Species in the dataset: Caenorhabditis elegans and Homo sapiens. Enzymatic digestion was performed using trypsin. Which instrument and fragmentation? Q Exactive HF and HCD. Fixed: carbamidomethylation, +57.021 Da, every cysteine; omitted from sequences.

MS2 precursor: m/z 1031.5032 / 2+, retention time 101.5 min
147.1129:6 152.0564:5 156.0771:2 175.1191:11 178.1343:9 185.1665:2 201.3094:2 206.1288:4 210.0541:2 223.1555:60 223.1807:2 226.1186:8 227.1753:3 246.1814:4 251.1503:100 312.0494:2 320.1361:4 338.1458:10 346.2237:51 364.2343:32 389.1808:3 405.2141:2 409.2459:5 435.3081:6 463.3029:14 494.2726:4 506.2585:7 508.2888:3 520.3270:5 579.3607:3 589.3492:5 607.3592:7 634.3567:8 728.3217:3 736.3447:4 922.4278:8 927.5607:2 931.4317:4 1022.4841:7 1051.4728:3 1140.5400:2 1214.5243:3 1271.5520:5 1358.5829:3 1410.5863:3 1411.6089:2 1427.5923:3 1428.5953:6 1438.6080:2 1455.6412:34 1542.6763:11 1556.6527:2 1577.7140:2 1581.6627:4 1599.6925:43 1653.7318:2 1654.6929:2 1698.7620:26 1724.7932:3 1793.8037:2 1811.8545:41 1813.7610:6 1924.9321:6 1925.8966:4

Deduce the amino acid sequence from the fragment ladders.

The precursor, m/z 1031.5032 with charge state 2+, has neutral mass 2060.992 Da.

y fragments, read from the C-terminus, starting with one water and one proton (19.018):
y1 175.1191: +156.1013 = R
y3 405.2141: +230.0950 = maybe E + T, or M + V; order not shown
y4 506.2585: +101.0444 = T
y6 736.3447: +230.0862 = maybe E + T; order not shown
y7 922.4278: +186.0831 = W
y8 1051.4728: +129.0450 = E
y9 1214.5243: +163.0515 = Y
y10 1271.5520: +57.0277 = G
y11 1358.5829: +87.0309 = S
y12 1455.6412: +97.0583 = P
y13 1542.6763: +87.0351 = S
y14 1599.6925: +57.0162 = G
y15 1698.7620: +99.0695 = V
y16 1811.8545: +113.0925 = L/I
y17 1924.9321: +113.0776 = L/I
Mass difference, last y ion to MH+: 137.07 = H

b ions, from the N-terminus, starting at a proton (1.007):
b2 251.1503: +250.1430 = maybe H + L/I; order not shown
b3 364.2343: +113.0840 = L/I
b4 463.3029: +99.0686 = V
b5 520.3270: +57.0241 = G
b6 607.3592: +87.0322 = S

The steps fix HLLVGSPSGYEW{230.0862}T{230.0950}R, where a mass stands for residues that they leave open. Mass does not tell L from I, so L stands for either.

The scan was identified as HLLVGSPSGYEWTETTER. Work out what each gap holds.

230.0862 = TE (calculated 230.090)
230.0950 = TE (calculated 230.090)
Total: 2060.980 Da calculated, 2060.992 Da from the precursor.

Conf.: confident, 99%
Explained peaks: y1 at 175.1191 | a2 at 223.1555 | internal LL at 227.1753 | b2 at 251.1503 | b3-H2O at 346.2237 | b3 at 364.2343 | y3 at 405.2141 | a4 at 435.3081 | b4 at 463.3029 | y4 at 506.2585 | b5 at 520.3270 | a6 at 579.3607 | b6-H2O at 589.3492 | b6 at 607.3592 | y12 2+ at 728.3217 | y6 at 736.3447 | y7 at 922.4278 | precursor-H2O 2+ at 1022.4841 | y8 at 1051.4728 | y9 at 1214.5243 | y10 at 1271.5520 | y11 at 1358.5829 | y12-NH3 at 1438.6080 | y12 at 1455.6412 | y13 at 1542.6763 | y14-H2O at 1581.6627 | y14 at 1599.6925 | y15 at 1698.7620 | y16 at 1811.8545 | y17 at 1924.9321